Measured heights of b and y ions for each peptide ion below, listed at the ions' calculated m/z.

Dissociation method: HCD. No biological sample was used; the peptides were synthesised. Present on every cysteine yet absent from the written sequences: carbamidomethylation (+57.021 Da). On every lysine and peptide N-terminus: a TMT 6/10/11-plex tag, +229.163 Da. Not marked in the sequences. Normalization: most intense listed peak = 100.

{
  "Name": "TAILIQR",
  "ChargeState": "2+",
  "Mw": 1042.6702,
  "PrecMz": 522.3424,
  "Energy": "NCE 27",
  "ms2": [[175.119,100,"y1"],[303.178,6,"y2"],[331.218,25,"b1"],[402.255,11,"b2"],[416.262,3,"y3"],[515.339,29,"b3"],[529.346,9,"y4"],[628.423,51,"b4"],[642.430,6,"y5"],[713.467,17,"y6"],[741.507,35,"b5"],[869.566,29,"b6"]]
}

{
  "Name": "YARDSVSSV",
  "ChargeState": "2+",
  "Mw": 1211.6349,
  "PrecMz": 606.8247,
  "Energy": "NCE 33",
  "ms2": [[118.086,10,"y1"],[205.118,36,"y2"],[292.150,16,"y3"],[368.203,100,"b4^2"],[393.234,9,"b1"],[411.719,20,"b5^2"],[461.253,16,"b6^2"],[464.271,4,"b2"],[478.251,3,"y5"],[504.769,30,"b7^2"],[548.285,56,"b8^2"],[620.372,2,"b3"],[735.399,2,"b4"],[749.379,2,"y7"],[820.416,7,"y8"],[1008.531,4,"b7"]]
}

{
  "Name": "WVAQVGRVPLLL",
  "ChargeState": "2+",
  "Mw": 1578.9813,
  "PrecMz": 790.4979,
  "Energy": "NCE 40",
  "ms2": [[132.102,2,"y1"],[245.186,16,"y2"],[358.270,2,"y3"],[416.250,100,"b1"],[455.323,19,"y4"],[513.806,69,"b7^2"],[515.318,57,"b2"],[554.391,2,"y5"],[563.340,8,"b8^2"],[586.355,38,"b3"],[611.867,10,"b9^2"],[668.409,22,"b10^2"],[710.492,3,"y6"],[714.414,64,"b4"],[724.951,7,"b11^2"],[767.514,12,"y7"],[813.482,24,"b5"],[866.582,11,"y8"],[870.503,14,"b6"],[994.641,12,"y9"],[1026.605,4,"b7"],[1065.678,36,"y10"],[1164.746,37,"y11"]]
}

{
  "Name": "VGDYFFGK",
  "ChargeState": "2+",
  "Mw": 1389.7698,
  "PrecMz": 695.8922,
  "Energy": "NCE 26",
  "ms2": [[329.239,26,"b1"],[376.276,6,"y1"],[386.260,5,"b2"],[433.297,17,"y2"],[501.287,100,"b3"],[580.366,18,"y3"],[664.350,12,"b4"],[727.434,14,"y4"],[811.419,13,"b5"],[890.497,84,"y5"],[958.487,9,"b6"],[1005.524,5,"y6"],[1015.509,4,"b7"],[1062.546,32,"y7"]]
}

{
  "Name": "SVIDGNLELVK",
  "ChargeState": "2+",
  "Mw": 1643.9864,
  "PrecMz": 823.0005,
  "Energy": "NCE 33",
  "ms2": [[317.202,31,"b1"],[376.276,90,"y1"],[416.271,41,"b2"],[475.344,29,"y2"],[529.355,33,"b3"],[588.428,34,"y3"],[644.382,100,"b4"],[701.403,7,"b5"],[717.471,17,"y4"],[815.446,24,"b6"],[830.555,13,"y5"],[928.530,14,"b7"],[944.598,5,"y6"],[1001.619,55,"y7"],[1057.573,24,"b8"],[1116.646,21,"y8"],[1170.657,18,"b9"],[1229.730,14,"y9"],[1269.725,16,"b10"],[1328.799,6,"y10"]]
}

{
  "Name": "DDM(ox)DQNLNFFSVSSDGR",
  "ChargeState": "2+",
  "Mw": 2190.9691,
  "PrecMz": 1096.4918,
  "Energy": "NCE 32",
  "ms2": [[175.119,11,"y1"],[232.140,100,"y2"],[345.197,27,"b1"],[347.167,5,"y3"],[434.199,5,"y4"],[460.224,53,"b2"],[521.231,14,"y5"],[607.260,2,"b3"],[620.300,8,"y6"],[707.332,13,"y7"],[722.286,9,"b4"],[850.345,3,"b5"],[854.400,12,"y8"],[964.388,7,"b6"],[1001.469,9,"y9"],[1077.472,3,"b7"],[1115.512,11,"y10"],[1191.515,4,"b8"],[1228.596,9,"y11"],[1338.583,1,"b9"],[1342.639,7,"y12"],[1470.697,19,"y13"],[1585.724,6,"y14"]]
}